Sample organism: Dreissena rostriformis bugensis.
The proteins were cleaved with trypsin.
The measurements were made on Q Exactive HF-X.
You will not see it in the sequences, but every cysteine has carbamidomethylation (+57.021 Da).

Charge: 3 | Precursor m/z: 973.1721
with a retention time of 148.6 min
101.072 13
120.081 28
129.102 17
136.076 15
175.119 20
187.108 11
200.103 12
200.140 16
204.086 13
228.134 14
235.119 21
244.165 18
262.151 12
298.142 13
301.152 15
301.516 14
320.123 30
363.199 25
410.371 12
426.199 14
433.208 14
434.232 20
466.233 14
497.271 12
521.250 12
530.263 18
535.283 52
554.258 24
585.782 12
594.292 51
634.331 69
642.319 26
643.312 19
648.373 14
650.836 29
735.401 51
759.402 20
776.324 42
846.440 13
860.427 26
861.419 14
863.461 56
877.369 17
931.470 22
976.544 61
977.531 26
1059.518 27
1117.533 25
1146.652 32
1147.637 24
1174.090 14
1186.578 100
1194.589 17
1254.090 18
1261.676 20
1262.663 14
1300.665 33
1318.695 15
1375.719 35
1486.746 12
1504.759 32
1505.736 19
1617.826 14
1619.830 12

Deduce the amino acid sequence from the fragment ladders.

The precursor appears at m/z 973.1721 with charge 3+; its neutral mass is 2916.494 Da.

Starting from water plus a proton (19.018), the y series reads from the C-terminus:
y1 175.119: +156.101 = R
y2 262.151: +87.032 = S
y3 363.199: +101.048 = T
y4 434.232: +71.033 = A
y5 535.283: +101.051 = T
y6 648.373: +113.090 = L/I
y7 735.401: +87.028 = S
y8 863.461: +128.060 = Q
y9 976.544: +113.083 = L/I
y11 1146.652: +170.108 = maybe A + V, or G + L/I; order not shown
y12 1261.676: +115.024 = D
y13 1318.695: +57.019 = G
y14 1375.719: +57.024 = G
y15 1504.759: +129.040 = E
y16 1617.826: +113.067 = L/I
From the end of the y ladder to the whole peptide (MH+): 1299.68 = a gap of unknown composition

The b series goes from the N-terminus, and its starting value is a proton (1.007):
b2 235.119: +234.112 = maybe A + Y, or F + S, or H + P; order not shown
b? 521.250: +286.131 = a gap of unknown composition
b? 634.331: +113.081 = L/I
b? 860.427: +226.096 = maybe E + P; order not shown
b? 931.470: +71.043 = A
b? 1059.518: +128.048 = Q
b? 1300.665: +241.147 = maybe L/I + Q; order not shown

From these steps alone: [gap 234.112][gap 286.131]L[gap 226.096]AQ[gap 241.147]LEGGD[gap 170.108]LQSLTATSR. L is written for L/I.

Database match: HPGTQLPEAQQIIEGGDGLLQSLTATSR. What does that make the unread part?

HP accounts for the 234.112 gap (calc. 234.112).
GTQ accounts for the 286.131 gap (calc. 286.128).
PE accounts for the 226.096 gap (calc. 226.095).
QI accounts for the 241.147 gap (calc. 241.143).
GL accounts for the 170.108 gap (calc. 170.106).
Total: 2916.494 Da calculated, 2916.494 Da from the precursor.

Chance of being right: 99%
Explained peaks:
immonium Q	101.072
y1	175.119
internal AQ	200.103
b2	235.119
y2	262.151
internal PEA	298.142
y3	363.199
internal PEAQ	426.199
y4	434.232
b9²⁺	466.233
internal PGTQL	497.271
b5	521.250
b10²⁺	530.263
y5	535.283
internal PEAQQ	554.258
b11-NH3²⁺	585.782
b11²⁺	594.292
b6	634.331
b12-NH3²⁺	642.319
y6	648.373
b12²⁺	650.836
y7	735.401
y8-NH3	846.440
b8	860.427
y8	863.461
b9	931.470
y9	976.544
b10	1059.518
y11	1146.652
y12	1261.676
b12	1300.665
y13	1318.695
y14	1375.719
y15-H2O	1486.746
y15	1504.759
y16	1617.826